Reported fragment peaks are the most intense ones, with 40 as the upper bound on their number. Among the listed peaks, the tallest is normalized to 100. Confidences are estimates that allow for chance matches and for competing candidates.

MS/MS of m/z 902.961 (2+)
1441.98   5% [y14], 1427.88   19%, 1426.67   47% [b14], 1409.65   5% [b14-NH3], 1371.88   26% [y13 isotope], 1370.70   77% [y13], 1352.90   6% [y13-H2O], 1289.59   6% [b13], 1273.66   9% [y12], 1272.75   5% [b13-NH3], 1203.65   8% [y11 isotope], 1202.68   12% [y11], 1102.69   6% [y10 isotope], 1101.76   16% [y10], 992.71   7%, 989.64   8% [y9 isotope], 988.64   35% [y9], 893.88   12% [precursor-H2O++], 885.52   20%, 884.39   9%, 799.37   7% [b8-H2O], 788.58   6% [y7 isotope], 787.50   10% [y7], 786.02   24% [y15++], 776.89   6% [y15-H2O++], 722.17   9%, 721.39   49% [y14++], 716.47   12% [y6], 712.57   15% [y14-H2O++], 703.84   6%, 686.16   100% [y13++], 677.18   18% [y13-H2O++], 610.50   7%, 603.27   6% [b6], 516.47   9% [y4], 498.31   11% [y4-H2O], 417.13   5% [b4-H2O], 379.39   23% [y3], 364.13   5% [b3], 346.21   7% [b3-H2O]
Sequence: SFEAPATINSASLHPEK[+6.0201]
Estimated probability: 99%
Close rivals: none
PTMs: a heavy SILAC label on K17
Molecular formula: C73[13C]6H123N21O27
Calculated mass: 1803.9099 Da
Explained intensity: 88%
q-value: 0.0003
Residues whose order the peaks leave open: S1-F2, N9-S10, S12-L13, P15-K17

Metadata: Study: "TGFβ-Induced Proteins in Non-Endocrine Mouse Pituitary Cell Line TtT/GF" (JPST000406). In terms of species, the sample is from Mus musculus. The study asks which proteins are induced by TGFβ in the mouse pituitary cell line TtT/GF, which has folliculostellate and pericyte-like properties. SILAC was used: vehicle-treated cells in light medium were mixed with heavy-labelled cells treated with TGFβ or with the TGFβ receptor I inhibitor SB431542, in three experiments, with fractionated samples measured twice. Enzymatic digestion was performed using trypsin. The instrument in this experiment was LTQ Orbitrap. Fragment tolerance: 0.5 m/z.